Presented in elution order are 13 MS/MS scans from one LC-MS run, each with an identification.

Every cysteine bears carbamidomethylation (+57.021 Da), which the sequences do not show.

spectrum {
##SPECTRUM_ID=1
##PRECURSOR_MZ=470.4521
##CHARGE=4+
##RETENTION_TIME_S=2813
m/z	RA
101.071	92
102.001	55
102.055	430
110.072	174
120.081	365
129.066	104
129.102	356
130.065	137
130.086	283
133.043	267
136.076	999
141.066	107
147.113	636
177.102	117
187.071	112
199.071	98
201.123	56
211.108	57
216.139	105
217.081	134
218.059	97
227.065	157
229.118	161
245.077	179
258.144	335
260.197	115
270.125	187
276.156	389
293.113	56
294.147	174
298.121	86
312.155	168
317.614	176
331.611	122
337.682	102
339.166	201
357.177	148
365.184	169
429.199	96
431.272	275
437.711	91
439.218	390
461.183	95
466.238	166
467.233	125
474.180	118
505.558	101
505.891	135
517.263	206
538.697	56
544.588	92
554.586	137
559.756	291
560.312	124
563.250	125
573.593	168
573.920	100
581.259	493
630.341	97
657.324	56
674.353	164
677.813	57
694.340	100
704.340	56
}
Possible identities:
* CGFCHVGEEENEARGK [firm, 99%]
Calculated mass: 1877.7785 Da
Mass error: +0.4 ppm
Precursor neutral mass: 1877.779 Da
Fragment ions: 102.055 (immonium E); 110.072 (immonium H); 120.081 (immonium F); 129.102 (y1-H2O); 130.086 (y1-NH3); 133.043 (a1); 147.113 (y1); 216.139 (y4++); 218.059 (b2); 331.611 (b5++); 337.682 (y6++); 431.272 (y4); 474.180 (b8++); 505.558 (y13+++); 505.891 (y13+++ 13C); 538.697 (b9++); 554.586 (y14+++); 559.756 (y10++); 560.312 (y5); 573.593 (y15+++); 657.324 (y6-NH3); 674.353 (y6); 677.813 (y12++)

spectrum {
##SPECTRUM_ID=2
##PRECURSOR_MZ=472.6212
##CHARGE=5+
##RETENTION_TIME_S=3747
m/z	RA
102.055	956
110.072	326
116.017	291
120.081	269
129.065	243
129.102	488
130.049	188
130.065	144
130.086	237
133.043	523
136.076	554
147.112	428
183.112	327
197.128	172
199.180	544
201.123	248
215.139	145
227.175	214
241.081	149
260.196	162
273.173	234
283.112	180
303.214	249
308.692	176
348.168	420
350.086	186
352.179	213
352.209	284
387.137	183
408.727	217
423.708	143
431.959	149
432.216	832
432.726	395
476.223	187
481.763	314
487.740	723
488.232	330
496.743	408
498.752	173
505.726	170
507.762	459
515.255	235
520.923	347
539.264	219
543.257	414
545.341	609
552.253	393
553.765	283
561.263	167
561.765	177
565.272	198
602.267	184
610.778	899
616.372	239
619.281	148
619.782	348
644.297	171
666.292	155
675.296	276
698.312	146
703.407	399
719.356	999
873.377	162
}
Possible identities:
* EVHQARLECDEECSALERK [firm, 99%]
Calculated mass: 2358.0692 Da
Mass error: +0.2 ppm
Precursor neutral mass: 2358.070 Da
Fragment ions: 102.055 (a1); 110.072 (immonium H); 129.102 (y1-H2O); 130.086 (y1-NH3); 133.043 (immonium C(cam)); 147.112 (y1); 201.123 (a2); 273.173 (y4++); 303.214 (y2); 308.692 (y5++); 348.168 (b3-H2O); 352.209 (y6++); 408.727 (b7-H2O++); 423.708 (y7-NH3++); 476.223 (b4-H2O); 487.740 (y8-H2O++); 488.232 (y8-NH3++); 496.743 (y8++); 545.341 (y4); 552.253 (y9-H2O++); 561.263 (y9++); 561.765 (y9++ 13C); 565.272 (b5); 610.778 (b10-H2O++); 616.372 (y5); 619.782 (b10++); 675.296 (b11-H2O++); 703.407 (y6)

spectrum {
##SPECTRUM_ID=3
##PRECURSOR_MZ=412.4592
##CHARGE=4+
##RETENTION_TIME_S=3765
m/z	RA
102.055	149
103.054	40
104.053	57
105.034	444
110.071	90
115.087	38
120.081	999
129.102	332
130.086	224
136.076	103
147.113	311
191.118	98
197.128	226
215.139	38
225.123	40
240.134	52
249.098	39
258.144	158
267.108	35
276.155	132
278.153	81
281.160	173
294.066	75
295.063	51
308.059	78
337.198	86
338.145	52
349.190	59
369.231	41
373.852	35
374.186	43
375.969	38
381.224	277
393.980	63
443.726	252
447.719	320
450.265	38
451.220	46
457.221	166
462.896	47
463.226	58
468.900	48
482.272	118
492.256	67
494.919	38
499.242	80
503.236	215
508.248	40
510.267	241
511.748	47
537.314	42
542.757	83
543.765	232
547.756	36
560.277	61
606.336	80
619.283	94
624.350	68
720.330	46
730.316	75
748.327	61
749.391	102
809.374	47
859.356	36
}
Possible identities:
* ELREPQFRDAEEK [firm, 99%]
Calculated mass: 1645.8060 Da
Mass error: +1.0 ppm
Precursor neutral mass: 1645.808 Da
Fragment ions: 102.055 (a1); 120.081 (immonium F); 129.102 (y1-H2O); 130.086 (y1-NH3); 147.113 (y1); 191.118 (b3-H2O++); 215.139 (a2); 225.123 (b2-H2O); 258.144 (y2-H2O); 276.155 (y2); 373.852 (y9+++); 374.186 (y6++); 381.224 (b3-H2O); 447.719 (y7++); 468.900 (y11+++); 503.236 (y8-NH3++); 510.267 (b4-H2O); 511.748 (y8++); 560.277 (y9++)

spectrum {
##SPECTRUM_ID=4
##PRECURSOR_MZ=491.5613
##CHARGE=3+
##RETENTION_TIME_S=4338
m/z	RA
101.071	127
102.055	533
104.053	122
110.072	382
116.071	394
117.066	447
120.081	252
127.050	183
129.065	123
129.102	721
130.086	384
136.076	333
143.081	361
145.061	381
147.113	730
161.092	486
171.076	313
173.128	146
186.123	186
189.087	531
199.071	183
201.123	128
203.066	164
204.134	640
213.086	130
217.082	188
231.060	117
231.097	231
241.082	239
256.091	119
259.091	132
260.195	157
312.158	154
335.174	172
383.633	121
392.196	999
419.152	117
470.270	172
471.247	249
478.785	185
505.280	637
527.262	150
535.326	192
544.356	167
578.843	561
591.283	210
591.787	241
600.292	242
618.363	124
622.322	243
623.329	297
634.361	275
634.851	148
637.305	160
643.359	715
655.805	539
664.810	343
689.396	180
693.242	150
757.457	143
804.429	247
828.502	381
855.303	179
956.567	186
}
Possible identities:
* GSEEEHDALIGMGK [firm, 99%]
Calculated mass: 1471.6613 Da
Mass error: +0.5 ppm
Precursor neutral mass: 1471.662 Da
Fragment ions: 102.055 (immonium E); 104.053 (immonium M); 110.072 (immonium H); 117.066 (a2); 127.050 (b2-H2O); 129.102 (y1-H2O); 130.086 (y1-NH3); 145.061 (b2); 147.113 (y1); 186.123 (y2-H2O); 189.087 (int. SE-CO); 199.071 (int. SE-H2O); 204.134 (y2); 217.082 (int. SE); 231.097 (int. EE-CO); 241.082 (int. EE-H2O); 256.091 (b3-H2O); 259.091 (int. EE); 335.174 (y3); 383.633 (b7-H2O++); 392.196 (y4); 419.152 (b8-H2O++); 471.247 (y9++); 505.280 (y5); 591.283 (y11-H2O++); 591.787 (y11-H2O++ 13C); 600.292 (y11++); 618.363 (y6); 655.805 (y12-H2O++); 664.810 (y12++); 689.396 (y7); 804.429 (y8); 855.303 (b8)

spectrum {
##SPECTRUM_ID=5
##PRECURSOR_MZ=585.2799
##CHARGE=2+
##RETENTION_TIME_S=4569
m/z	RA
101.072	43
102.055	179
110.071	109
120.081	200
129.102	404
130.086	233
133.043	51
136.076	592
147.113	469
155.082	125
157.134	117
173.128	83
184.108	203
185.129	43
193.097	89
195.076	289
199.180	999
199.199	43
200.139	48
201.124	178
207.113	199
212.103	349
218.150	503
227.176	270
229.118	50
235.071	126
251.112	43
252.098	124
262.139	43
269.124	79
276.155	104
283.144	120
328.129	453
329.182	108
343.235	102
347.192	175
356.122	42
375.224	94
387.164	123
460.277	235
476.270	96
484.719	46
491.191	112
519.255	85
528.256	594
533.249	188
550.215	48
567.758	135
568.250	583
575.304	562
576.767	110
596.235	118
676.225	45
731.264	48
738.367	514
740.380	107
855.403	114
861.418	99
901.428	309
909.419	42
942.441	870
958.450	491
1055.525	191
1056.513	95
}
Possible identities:
* NPGYYDIQ[Deamidated]AK [firm, 99%]
Calculated mass: 1168.5401 Da
Mass error: +4.4 ppm
Precursor neutral mass: 1168.545 Da
Fragment ions: 129.102 (y1-H2O); 130.086 (y1-NH3); 136.076 (immonium Y); 147.113 (y1); 155.082 (int. PG); 184.108 (a2); 195.076 (b2-NH3); 200.139 (y2-H2O); 201.124 (y2-NH3); 212.103 (b2); 218.150 (y2); 229.118 (int. DI); 251.112 (b3-H2O); 252.098 (b3-NH3); 269.124 (b3); 329.182 (y3-H2O); 347.192 (y3); 460.277 (y4); 519.255 (y9-H2O++); 528.256 (y9++); 575.304 (y5); 576.767 (parent-NH3++); 596.235 (int. PGYYD); 738.367 (y6); 901.428 (y7); 958.450 (y8)
Apparently also in the isolation window: ILSDTYTVEK/2 at m/z 584.81, with 227.176 (b2); 276.155 (y2); 375.224 (y3); 476.270 (y4); 740.380 (y6); 942.441 (y8); 1055.525 (y9)

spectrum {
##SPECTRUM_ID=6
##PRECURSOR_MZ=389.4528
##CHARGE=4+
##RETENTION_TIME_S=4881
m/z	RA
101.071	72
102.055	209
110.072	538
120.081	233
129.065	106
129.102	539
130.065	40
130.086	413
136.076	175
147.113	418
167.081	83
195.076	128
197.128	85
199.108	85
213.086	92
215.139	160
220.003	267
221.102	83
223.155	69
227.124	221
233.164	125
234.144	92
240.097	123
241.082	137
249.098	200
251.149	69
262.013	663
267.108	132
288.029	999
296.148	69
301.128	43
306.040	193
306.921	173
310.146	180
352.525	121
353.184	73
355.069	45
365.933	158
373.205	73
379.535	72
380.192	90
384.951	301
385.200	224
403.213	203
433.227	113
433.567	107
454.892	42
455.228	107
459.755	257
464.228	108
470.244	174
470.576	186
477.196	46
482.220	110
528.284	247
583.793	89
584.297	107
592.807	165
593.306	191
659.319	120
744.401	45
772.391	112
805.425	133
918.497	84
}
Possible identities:
* QEIQ[Deamidated]HLFREPEK [firm, 98%]
Calculated mass: 1553.7838 Da
Mass error: -1.1 ppm
Precursor neutral mass: 1553.782 Da
Fragment ions: 101.071 (a1); 102.055 (immonium E); 110.072 (immonium H); 120.081 (immonium F); 129.102 (y1-H2O); 130.086 (y1-NH3); 147.113 (y1); 240.097 (b2-H2O); 241.082 (b2-NH3); 310.146 (b5-H2O++); 352.525 (y8+++); 353.184 (b3-H2O); 373.205 (y3); 380.192 (int. IQ[Deamidated]H); 384.951 (parent-H2O++++); 385.200 (parent-NH3++++); 403.213 (y6++); 433.227 (y10+++); 459.755 (y7++); 482.220 (b4-H2O); 528.284 (y8++); 583.793 (y9-H2O++); 584.297 (y9-NH3++); 592.807 (y9++); 593.306 (y9++ 13C); 805.425 (y6); 918.497 (y7)

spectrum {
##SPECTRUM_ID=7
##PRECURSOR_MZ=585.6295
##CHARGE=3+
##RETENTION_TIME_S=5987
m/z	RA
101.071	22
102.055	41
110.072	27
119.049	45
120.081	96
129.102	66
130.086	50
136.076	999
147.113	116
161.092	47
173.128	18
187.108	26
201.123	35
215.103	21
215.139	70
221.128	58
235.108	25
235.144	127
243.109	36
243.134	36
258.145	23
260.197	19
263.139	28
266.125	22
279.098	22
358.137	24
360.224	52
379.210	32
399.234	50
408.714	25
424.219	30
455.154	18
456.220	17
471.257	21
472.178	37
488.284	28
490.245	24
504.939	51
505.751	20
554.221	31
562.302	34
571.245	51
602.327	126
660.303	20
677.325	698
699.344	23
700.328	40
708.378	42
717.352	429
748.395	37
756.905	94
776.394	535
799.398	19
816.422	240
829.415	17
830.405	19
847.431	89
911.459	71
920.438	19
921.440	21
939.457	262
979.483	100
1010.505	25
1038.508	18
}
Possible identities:
* RELYDVYVDNQNVK [firm, 99%]
Calculated mass: 1753.8635 Da
Mass error: +1.8 ppm
Precursor neutral mass: 1753.867 Da
Fragment ions: 101.071 (immonium Q); 102.055 (immonium E); 129.102 (y1-H2O); 130.086 (y1-NH3); 136.076 (immonium Y); 147.113 (y1); 187.108 (int. DV-CO); 215.103 (int. DV); 215.139 (int. EL-CO); 235.144 (int. VY-CO); 243.109 (int. NQ); 243.134 (int. EL); 263.139 (int. VY); 279.098 (int. YD); 358.137 (int. DNQ); 360.224 (y3); 399.234 (b3); 408.714 (y7++); 456.220 (int. NQNV); 471.257 (y4-NH3); 472.178 (int. DNQN); 488.284 (y4); 490.245 (y8++); 562.302 (b4); 602.327 (y5); 660.303 (b5-NH3); 677.325 (b5); 699.344 (y6-H2O); 700.328 (y6-NH3); 717.352 (y6); 748.395 (a6); 776.394 (b6); 799.398 (y7-NH3); 816.422 (y7); 911.459 (a7); 921.440 (b7-H2O); 939.457 (b7); 979.483 (y8)

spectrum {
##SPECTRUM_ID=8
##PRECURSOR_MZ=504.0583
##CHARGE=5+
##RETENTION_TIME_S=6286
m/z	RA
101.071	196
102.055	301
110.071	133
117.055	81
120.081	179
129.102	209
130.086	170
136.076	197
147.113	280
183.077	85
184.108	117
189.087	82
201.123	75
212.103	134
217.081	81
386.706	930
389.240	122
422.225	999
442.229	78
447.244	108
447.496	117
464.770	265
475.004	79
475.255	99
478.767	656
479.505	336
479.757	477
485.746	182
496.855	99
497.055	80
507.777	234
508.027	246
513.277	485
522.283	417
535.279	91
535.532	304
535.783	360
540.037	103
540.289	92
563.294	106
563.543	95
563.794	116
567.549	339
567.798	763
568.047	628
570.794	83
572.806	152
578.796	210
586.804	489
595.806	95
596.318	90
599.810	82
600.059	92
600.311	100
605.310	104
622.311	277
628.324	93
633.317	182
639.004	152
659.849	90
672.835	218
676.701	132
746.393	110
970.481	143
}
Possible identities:
* RSLRGSDALSETSSVSHIEDLEK [firm, 99%]
Calculated mass: 2515.2514 Da
Mass error: +1.5 ppm
Precursor neutral mass: 2515.255 Da
Fragment ions: 102.055 (immonium E); 110.071 (immonium H); 129.102 (y1-H2O); 130.086 (y1-NH3); 147.113 (y1); 189.087 (int. TS); 201.123 (int. SL); 217.081 (int. SE); 386.706 (b7++); 389.240 (y3); 422.225 (b8++); 442.229 (y7++); 478.767 (b9++); 485.746 (y8++); 513.277 (b10-H2O++); 522.283 (b10++); 535.279 (y9++); 578.796 (y10++); 586.804 (b11++); 622.311 (y11++); 628.324 (b12-H2O++); 672.835 (y12++); 746.393 (y6); 970.481 (y8)

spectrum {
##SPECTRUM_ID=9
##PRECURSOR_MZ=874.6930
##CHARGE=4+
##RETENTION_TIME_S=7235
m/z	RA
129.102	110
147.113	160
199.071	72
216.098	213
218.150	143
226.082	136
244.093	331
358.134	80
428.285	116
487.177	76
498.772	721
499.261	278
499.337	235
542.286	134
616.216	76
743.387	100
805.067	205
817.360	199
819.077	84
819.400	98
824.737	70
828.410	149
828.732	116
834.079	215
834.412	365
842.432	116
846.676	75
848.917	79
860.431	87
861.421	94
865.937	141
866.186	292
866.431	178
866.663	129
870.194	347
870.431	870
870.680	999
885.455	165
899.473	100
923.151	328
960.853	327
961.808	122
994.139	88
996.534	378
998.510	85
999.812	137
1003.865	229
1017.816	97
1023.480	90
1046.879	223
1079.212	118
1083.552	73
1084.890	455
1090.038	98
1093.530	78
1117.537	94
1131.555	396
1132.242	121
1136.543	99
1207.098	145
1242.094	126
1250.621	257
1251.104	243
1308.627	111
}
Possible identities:
* NENEEILERPAQLANARETPHSPGVEDAPIAK [firm, 99%]
Calculated mass: 3494.7390 Da
Mass error: +1.1 ppm
Precursor neutral mass: 3494.743 Da
Fragment ions: 129.102 (y1-H2O); 147.113 (y1); 216.098 (a2); 218.150 (y2); 226.082 (b2-H2O); 244.093 (b2); 358.134 (b3); 428.285 (y4); 487.177 (b4); 498.772 (y10++); 542.286 (y11++); 616.216 (b5); 743.387 (y7); 805.067 (b21+++); 834.079 (b22+++); 834.412 (b22+++ 13C); 842.432 (y24+++); 861.421 (b15++); 866.431 (b23+++); 870.194 (parent-H2O++++); 870.431 (parent-NH3++++); 870.680 (parent-NH3++++ 13C); 885.455 (y25+++); 899.473 (y9); 923.151 (y26+++); 960.853 (y27+++); 996.534 (y10); 999.812 (b27+++); 1003.865 (y28+++); 1023.480 (b28+++); 1046.879 (y29+++); 1083.552 (y11); 1084.890 (y30+++); 1090.038 (b19++); 1093.530 (b30+++); 1207.098 (b21++); 1242.094 (b22-NH3++); 1250.621 (b22++)

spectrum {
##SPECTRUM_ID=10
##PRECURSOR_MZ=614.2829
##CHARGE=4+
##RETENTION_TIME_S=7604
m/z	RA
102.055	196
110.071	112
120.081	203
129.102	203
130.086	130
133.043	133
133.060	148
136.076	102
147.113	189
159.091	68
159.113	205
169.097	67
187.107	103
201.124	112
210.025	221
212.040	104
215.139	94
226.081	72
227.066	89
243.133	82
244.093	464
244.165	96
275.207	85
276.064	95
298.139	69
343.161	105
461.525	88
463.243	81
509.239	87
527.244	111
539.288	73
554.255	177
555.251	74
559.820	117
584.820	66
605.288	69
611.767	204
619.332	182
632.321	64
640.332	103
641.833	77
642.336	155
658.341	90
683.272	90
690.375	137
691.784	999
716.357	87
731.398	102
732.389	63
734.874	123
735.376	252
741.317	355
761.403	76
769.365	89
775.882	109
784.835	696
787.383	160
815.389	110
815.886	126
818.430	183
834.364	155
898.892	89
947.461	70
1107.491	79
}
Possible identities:
* DQVTTLEVSVCDCEGAAGVCRK [firm, 99%]
Calculated mass: 2453.0985 Da
Mass error: +1.6 ppm
Precursor neutral mass: 2453.102 Da
Fragment ions: 102.055 (immonium E); 129.102 (y1-H2O); 130.086 (y1-NH3); 133.043 (immonium C(cam)); 147.113 (y1); 159.113 (int. VS-CO); 169.097 (int. VS-H2O); 187.107 (int. VS); 201.124 (int. VT); 215.139 (int. TL); 226.081 (b2-H2O); 227.066 (b2-NH3); 243.133 (int. LE); 244.093 (b2); 276.064 (int. CD); 343.161 (b3); 461.525 (y12+++); 463.243 (y3); 527.244 (b5-H2O); 554.255 (y10++); 611.767 (y11++); 619.332 (y5); 640.332 (b6-H2O); 658.341 (b6); 683.272 (y12-NH3++); 690.375 (y6); 691.784 (y12++); 741.317 (y13++); 761.403 (y7); 769.365 (b7-H2O); 784.835 (y14++); 787.383 (b7); 818.430 (y8); 834.364 (y15++); 898.892 (y16++); 1107.491 (y10)

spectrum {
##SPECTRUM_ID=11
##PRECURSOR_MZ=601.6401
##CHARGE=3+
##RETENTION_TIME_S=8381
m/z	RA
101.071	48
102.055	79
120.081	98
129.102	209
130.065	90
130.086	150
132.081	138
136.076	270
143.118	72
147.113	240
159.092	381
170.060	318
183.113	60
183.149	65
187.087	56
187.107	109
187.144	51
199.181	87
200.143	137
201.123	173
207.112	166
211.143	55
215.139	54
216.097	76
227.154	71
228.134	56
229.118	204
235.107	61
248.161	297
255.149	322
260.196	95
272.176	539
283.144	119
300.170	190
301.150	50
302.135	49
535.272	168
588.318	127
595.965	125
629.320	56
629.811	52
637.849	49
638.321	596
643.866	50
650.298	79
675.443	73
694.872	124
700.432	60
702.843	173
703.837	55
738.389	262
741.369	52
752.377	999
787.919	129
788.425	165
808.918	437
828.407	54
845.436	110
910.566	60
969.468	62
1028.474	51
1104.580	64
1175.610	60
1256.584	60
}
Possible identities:
* WLVEPRCLVDSAETK [firm, 99%]
Calculated mass: 1801.9033 Da
Mass error: -2.7 ppm
Precursor neutral mass: 1801.898 Da
Fragment ions: 102.055 (immonium E); 129.102 (y1-H2O); 130.086 (y1-NH3); 147.113 (y1); 159.092 (immonium W); 201.123 (int. VE-CO); 229.118 (int. VE); 248.161 (y2); 272.176 (a2); 300.170 (b2); 302.135 (int. VDS); 535.272 (y5); 595.965 (parent-NH3+++); 629.320 (y11-H2O++); 629.811 (y11-NH3++); 638.321 (y11++); 650.298 (y6); 702.843 (y12++); 741.369 (int. PRCLVD); 752.377 (y13++); 808.918 (y14++)

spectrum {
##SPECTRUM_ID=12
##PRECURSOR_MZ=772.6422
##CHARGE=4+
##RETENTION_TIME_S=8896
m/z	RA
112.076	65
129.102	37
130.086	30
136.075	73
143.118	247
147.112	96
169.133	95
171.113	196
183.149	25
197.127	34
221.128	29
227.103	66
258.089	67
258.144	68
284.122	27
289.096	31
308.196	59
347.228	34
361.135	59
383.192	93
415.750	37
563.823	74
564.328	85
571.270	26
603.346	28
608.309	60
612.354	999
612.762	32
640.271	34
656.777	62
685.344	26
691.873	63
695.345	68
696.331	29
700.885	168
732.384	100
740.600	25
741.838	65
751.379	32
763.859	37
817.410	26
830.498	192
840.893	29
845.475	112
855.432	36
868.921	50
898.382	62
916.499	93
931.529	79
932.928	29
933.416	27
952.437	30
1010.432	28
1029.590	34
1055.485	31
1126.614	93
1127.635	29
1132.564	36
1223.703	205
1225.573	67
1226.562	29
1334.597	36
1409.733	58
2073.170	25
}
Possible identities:
* AVSSADPRAPGESPCPVGEPPLALENAASLK [good, 90%]
Calculated mass: 3086.5343 Da
Mass error: +1.8 ppm
Precursor neutral mass: 3086.540 Da
Fragment ions: 129.102 (y1-H2O); 130.086 (y1-NH3); 143.118 (a2); 147.112 (y1); 169.133 (int. PV-CO); 171.113 (b2); 197.127 (int. PV); 227.103 (int. EP); 258.089 (int. PC); 258.144 (b3); 284.122 (int. ADP); 308.196 (int. PPL); 347.228 (y3); 361.135 (int. SSAD); 383.192 (int. PVGE); 563.823 (y11++); 564.328 (y11++ 13C); 603.346 (y6); 612.354 (y12++); 640.271 (int. PCPVGE); 732.384 (y7); 741.838 (b15++); 845.475 (y8); 855.432 (b9); 916.499 (y9); 932.928 (b19++); 1029.590 (y10); 1223.703 (y12); 1225.573 (b13)

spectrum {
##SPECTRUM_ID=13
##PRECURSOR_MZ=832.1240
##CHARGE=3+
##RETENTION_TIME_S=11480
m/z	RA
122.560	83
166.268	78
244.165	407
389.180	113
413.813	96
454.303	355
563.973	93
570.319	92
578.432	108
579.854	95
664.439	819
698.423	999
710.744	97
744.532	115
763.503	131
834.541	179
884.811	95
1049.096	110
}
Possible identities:
* DLRTVIPYQESETQAVPLPLPK [good, 90%]
Calculated mass: 2493.3479 Da
Mass error: +0.9 ppm
Precursor neutral mass: 2493.350 Da
Fragment ions: 244.165 (y2); 389.180 (int. PYQ); 454.303 (y4); 664.439 (y6); 698.423 (b6); 763.503 (y7); 834.541 (y8)

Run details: organism=Homo sapiens. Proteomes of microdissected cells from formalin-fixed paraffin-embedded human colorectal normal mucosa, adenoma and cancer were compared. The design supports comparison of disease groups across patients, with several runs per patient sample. Sample details: material: colorectal tissue, microdissected cells (FFPE); clinical group: adenoma. For digestion, trypsin was used. Fragmentation method: HCD.